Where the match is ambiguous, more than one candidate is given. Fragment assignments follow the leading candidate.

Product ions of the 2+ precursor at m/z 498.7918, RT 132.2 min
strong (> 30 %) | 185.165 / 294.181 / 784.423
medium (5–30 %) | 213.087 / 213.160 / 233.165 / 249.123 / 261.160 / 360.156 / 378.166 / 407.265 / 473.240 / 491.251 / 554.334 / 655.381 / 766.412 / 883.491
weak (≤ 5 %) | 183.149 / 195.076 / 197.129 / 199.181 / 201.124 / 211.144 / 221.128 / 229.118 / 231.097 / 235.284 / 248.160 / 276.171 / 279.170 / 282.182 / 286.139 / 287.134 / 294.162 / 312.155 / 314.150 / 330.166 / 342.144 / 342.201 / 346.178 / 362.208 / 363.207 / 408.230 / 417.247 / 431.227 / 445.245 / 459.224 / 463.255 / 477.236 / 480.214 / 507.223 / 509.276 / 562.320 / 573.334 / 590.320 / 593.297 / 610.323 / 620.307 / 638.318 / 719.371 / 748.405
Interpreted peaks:
y2 +FK	294.18
y3 +L	407.27
y4 +F	554.33
y5 +T	655.38
y6 +E	784.42
y7 +V	883.49
b2 +LV	213.16
b3 +E	342.20
b5 +TF	590.32
y2-H2O	276.17
y6-H2O	766.41
a2	185.17
a5	562.32
VE-CO internal	201.12
ET-H2O internal	213.09
TF-CO internal	221.13
VE internal	229.12
ET internal	231.10
FL-CO internal	233.17
TF internal	249.12
FL internal	261.16
VET-H2O internal	312.16
VET internal	330.17
ETF-H2O internal	360.16
TFL internal	362.21
ETF internal	378.17
FLF internal	408.23
VETF internal	477.24
ETFL internal	491.25
TFLF internal	509.28
Interpretation: LVETFLFK (prob. 0.99)
Chemical formula: C50H77N9O12
Calculated monoisotopic mass: 995.5692 Da
Share of listed intensity explained: 86%
Bonds covered: 6 of 7
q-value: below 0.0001
From protein: Transcriptional regulator MntR (CT1737, Q8KBP8)
Position in protein: 108-115
Taxon: Chlorobaculum tepidum

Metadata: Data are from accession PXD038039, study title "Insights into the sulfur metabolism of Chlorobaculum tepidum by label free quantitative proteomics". Derived from Chlorobaculum tepidum TLS. Sample details: material: whole cell lysate; time: 40 hours post incubation. Digestion was done with trypsin. The method of fragmentation was HCD.